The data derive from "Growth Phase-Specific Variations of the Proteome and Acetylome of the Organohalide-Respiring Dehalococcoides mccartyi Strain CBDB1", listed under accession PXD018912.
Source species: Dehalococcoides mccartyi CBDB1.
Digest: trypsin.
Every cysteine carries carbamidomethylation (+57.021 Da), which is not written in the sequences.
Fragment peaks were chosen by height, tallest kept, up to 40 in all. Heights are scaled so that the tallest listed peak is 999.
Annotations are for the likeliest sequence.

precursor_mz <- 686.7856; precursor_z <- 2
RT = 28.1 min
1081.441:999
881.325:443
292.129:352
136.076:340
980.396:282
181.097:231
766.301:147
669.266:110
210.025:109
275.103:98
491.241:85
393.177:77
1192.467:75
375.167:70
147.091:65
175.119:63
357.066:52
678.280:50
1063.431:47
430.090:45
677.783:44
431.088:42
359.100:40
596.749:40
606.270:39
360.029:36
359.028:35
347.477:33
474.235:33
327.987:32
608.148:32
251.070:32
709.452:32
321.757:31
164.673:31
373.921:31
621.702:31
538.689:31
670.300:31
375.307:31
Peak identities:
  175.119 y1
  491.241 y4
  606.270 y5
  766.301 y6
  881.325 y7
  980.396 y8
  1081.441 y9
  292.129 b2
  393.177 b3
  1063.431 y9-H2O
  1192.467 y10-NH3
  275.103 b2-NH3
  375.167 b3-H2O
  474.235 b4-H2O
  677.783 precursor-H2O++
  136.076 imm(Y)
  678.280 precursor-H2O++ 13C
Likeliest peptide: YQTVDCDCGVR
Match probability: 99%
Mods: only the fixed ones
Calculated monoisotopic mass: 1371.5547 Da
Error: +1.4 ppm
Bond coverage: 7 of 10
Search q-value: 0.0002
Measured neutral mass: 1371.557 Da